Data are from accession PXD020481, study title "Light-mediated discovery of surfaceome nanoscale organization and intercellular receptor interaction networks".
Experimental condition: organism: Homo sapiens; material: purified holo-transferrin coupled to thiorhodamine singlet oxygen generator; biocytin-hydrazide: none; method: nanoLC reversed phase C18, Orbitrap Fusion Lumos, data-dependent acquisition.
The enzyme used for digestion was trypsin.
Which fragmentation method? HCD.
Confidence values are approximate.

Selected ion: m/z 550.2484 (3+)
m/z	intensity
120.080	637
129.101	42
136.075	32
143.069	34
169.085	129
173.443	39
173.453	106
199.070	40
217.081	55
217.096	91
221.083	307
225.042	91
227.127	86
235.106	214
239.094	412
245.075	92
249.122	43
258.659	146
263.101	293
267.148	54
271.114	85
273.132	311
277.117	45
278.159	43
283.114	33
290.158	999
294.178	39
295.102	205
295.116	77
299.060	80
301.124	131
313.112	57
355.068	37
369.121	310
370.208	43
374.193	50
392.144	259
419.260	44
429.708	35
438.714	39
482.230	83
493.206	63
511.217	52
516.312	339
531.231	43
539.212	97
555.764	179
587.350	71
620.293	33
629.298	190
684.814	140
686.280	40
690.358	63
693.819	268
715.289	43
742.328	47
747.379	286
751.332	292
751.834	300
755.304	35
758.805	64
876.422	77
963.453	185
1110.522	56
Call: FDEFFSEGCAPGSKK
Probability: 99%
Alternative assignments: none found
Calculated monoisotopic mass: 1647.7239 Da
Error: -0.3 ppm
Bond coverage: 11 of 14
From protein: Serotransferrin (TF, P02787)
Location: 495-509
Species: Homo sapiens
Neutral mass: 1647.723 Da
Fragment assignments:
120.080	637	imm F
129.101	42	y1-H2O
136.075	32	?
143.069	34	?
169.085	129	?
173.443	39	?
173.453	106	?
199.070	40	internal-SE-H2O
217.081	55	internal-SE
217.096	91	?
221.083	307	?
225.042	91	?
227.127	86	?
235.106	214	a2
239.094	412	?
245.075	92	internal-DE
249.122	43	internal-EF-CO
258.659	146	y5++
263.101	293	b2
267.148	54	?
271.114	85	?
273.132	311	?
277.117	45	internal-EF
278.159	43	?
283.114	33	?
290.158	999	?
294.178	39	y6++
295.102	205	?
295.116	77	?
299.060	80	?
301.124	131	?
313.112	57	?
355.068	37	?
369.121	310	?
370.208	43	internal-PGSK
374.193	50	y8++
392.144	259	b3
419.260	44	y4
429.708	35	y9-H2O++
438.714	39	y9++
482.230	83	y10++
493.206	63	?
511.217	52	a4
516.312	339	y5
531.231	43	?
539.212	97	b4
555.764	179	y11++
587.350	71	y6
620.293	33	y12-H2O++
629.298	190	y12++
684.814	140	y13-H2O++
686.280	40	b5
690.358	63	y7
693.819	268	y13++
715.289	43	?
742.328	47	y14-H2O++
747.379	286	y8
751.332	292	y14++
751.834	300	y14++ M+1
755.304	35	b6-H2O
758.805	64	?
876.422	77	y9
963.453	185	y10
1110.522	56	y11